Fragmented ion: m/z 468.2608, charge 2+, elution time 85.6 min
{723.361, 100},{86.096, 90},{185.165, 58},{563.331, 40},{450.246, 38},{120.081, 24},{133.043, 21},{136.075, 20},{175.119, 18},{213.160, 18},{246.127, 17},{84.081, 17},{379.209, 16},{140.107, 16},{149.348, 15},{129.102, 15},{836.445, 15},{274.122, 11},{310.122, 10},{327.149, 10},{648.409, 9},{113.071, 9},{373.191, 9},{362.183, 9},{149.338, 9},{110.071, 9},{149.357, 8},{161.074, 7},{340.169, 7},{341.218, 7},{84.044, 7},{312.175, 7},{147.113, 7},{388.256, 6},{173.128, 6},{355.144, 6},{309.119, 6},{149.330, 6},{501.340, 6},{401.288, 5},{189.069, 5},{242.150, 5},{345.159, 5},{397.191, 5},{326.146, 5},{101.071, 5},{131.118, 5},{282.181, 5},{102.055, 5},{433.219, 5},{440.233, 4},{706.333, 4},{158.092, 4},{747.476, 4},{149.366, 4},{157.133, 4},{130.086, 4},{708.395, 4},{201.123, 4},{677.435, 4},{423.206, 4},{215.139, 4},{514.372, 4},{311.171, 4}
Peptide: VLC(+57.02)LAGFR
Certainty: confident
Could also be: -
Monoisotopic mass: 934.5059 Da; Mass error: +1.3 ppm; Intensity explained: 62%; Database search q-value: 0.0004; From protein: Esterase OVCA2 (OVCA2, Q8WZ82); Species: Homo sapiens; Measured neutral mass: 934.507 Da; Order not fixed by the main ion series: G6-F7
Fragment ions: y6 723.361, immonium L/I 86.096, a2 185.165, y5 563.331, y4 450.246, immonium F 120.081, immonium C(cam) 133.043, y1 175.119, b2 213.160, int. LC(+57.02)-CO 246.127, y3 379.209, y7 836.445, int. LC(+57.02) 274.122, b3 373.191, y6^2 362.183, int. LAG 242.150, int. C(+57.02)LA 345.159, y4-NH3 433.219, y6-NH3 706.333, y1-NH3 158.092

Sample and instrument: The study covers Escherichia coli and Homo sapiens. Sample details: strain: A549; material: cells; treatment: no fixation; dose: 1 mM labeling reagent; time: 30 min labeling; medium: Ham's F-12K with 10% FBS. The enzyme used for digestion was trypsin. The instrument in this experiment was Orbitrap Eclipse; ions were fragmented by HCD.